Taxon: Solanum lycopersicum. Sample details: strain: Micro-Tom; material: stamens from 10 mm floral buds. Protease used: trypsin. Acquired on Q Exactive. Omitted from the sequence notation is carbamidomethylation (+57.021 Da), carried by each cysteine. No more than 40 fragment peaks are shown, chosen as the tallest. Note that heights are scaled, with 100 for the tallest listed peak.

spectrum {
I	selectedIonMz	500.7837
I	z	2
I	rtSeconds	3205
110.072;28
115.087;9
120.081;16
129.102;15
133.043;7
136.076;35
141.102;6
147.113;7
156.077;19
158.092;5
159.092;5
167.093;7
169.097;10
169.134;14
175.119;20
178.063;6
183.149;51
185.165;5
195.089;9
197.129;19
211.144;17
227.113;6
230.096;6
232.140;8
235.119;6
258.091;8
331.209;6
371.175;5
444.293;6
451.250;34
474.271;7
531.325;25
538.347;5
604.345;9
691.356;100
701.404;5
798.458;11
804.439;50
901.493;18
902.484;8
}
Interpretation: VPICSIVGR (99%)
Mods: only the fixed ones
Chemical formula: C43H77N13O12S
Calculated monoisotopic mass: 999.5535 Da
Share of listed intensity explained: 61%
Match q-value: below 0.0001
Precursor neutral mass: 999.553 Da
Residues whose order the peaks leave open: none
Annotation:
y1	175.119
y2	232.140
y3	331.209
y4	444.293
y5	531.325
y6	691.356
y7	804.439
y8	901.493
y8++	451.250
b2	197.129
y1-NH3	158.092
a2	169.134
internal PI-CO	183.149
internal PI	211.144
internal PIC	371.175
immonium C(cam)	133.043